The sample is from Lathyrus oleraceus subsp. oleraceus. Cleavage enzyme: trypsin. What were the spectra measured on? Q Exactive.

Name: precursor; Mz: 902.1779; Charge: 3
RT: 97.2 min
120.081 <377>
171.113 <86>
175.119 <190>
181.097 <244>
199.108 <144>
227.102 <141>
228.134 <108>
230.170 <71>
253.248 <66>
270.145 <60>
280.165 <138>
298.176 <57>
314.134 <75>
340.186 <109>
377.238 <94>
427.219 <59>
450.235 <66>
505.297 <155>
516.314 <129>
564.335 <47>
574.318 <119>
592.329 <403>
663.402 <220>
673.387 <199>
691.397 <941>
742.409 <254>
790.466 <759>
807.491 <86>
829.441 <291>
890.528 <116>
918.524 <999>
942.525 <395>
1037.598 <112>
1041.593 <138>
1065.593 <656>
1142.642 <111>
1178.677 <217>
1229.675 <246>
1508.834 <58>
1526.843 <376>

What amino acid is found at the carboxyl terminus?
Arginine, symbol R.

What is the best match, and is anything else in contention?
(tmt)-FQSVVQFIPTVSTVLSPEIVER, probability 99%

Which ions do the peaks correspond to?
918.524 b6; 691.397 b4; 790.466 b5; 1065.593 b7; 592.329 b3; 942.525 y8; 120.081 imm. F; 1526.843 y14; 829.441 y7; 742.409 y6; 1229.675 y11; 181.097 int PT-H2O; 663.402 a4; 1178.677 b8; 673.387 b4-H2O; 175.119 y1; 505.297 b2; 199.108 int PT; 227.102 int PE; 280.165 int PTV-H2O; 1041.593 y9; 516.314 y4; 574.318 b3-H2O; 890.528 a6; 1037.598 a7; 1142.642 y10; 340.186 int PEI; 228.134 int VQ; 377.238 b1; 171.113 int PT-CO; 314.134 int SPE; 230.170 whole tag; 427.219 int LSPE; 1508.834 y14-H2O; 298.176 int PTV; 564.335 a3

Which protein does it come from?
ATP synthase subunit gamma, mitochondrial (KIW84_040333, A0A9D4X9X4, Pisum sativum), residues 206 to 227; number of other genes with the same peptide: 1.

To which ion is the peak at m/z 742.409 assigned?
The peak at m/z 742.409 is y6: the last 6 residues (PEIVER), charge 1+.